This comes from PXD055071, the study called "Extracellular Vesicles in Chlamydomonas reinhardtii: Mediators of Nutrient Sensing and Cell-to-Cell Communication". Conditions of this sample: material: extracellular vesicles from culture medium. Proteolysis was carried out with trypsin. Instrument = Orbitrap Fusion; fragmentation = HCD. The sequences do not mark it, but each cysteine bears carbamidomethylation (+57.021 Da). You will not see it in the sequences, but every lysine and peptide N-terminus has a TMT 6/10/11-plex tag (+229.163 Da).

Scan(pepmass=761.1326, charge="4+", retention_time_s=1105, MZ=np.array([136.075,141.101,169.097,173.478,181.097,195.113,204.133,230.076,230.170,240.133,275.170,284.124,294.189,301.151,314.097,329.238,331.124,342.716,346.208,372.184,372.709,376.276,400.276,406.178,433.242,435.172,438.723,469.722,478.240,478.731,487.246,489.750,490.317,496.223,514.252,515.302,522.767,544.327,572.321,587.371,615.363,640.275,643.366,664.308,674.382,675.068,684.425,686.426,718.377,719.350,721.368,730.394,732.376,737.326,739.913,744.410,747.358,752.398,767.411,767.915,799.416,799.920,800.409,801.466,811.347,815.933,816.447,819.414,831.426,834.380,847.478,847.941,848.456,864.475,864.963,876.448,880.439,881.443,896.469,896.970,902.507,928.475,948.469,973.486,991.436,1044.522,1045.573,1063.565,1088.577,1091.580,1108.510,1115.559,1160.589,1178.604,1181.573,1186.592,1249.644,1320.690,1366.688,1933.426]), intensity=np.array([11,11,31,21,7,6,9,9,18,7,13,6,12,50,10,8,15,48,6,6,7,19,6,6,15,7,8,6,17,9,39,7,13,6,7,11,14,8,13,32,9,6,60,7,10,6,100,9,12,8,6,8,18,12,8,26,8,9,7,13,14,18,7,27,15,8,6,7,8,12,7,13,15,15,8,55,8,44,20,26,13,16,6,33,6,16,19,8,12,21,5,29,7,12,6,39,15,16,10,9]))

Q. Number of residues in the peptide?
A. 26 residues in total.

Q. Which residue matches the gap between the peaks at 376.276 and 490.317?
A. Gap of 114.041 observed, consistent with residue mass 114.043 for asparagine (N).

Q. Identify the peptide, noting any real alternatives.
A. VADGATNDAAAPPPPAM(+15.99)GM(+15.99)PTYPPNK
Match confidence: 0.99

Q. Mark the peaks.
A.
imm. Y	136.075
whole tag	230.170
int. AAP	240.133
y3(2+)	294.189
b1	329.238
int. TND	331.124
y4(2+)	342.716
y1	376.276
b2	400.276
y2	490.317
b3	515.302
a4	544.327
b4	572.321
y3	587.371
a5	615.363
b5	643.366
y4	684.425
b6	744.410
y13-CH4SO(2+)	799.416
y13-CH4SO(2+) iso1	799.920
y13(2+)	831.426
y5	847.478
y15-CH4SO(2+)	896.469
y15-CH4SO(2+) iso1	896.970
y15(2+)	928.475
b8	973.486
b9	1044.522
b10	1115.559
b11	1186.592
y9	1249.644

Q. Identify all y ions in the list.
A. y1, y2, y3, y4, y5, y9, y13 and y15.

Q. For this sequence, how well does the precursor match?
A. From the calculated m/z, 761.1333, an error of -0.9 ppm follows.

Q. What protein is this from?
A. Uncharacterized protein (CHLRE_07g326650v5, A0A2K3DJL3), residues 121 to 146.

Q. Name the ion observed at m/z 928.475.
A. m/z 928.475 = y15(2+); the last 15 residues (PPPPAMGMPTYPPNK), charge 2+.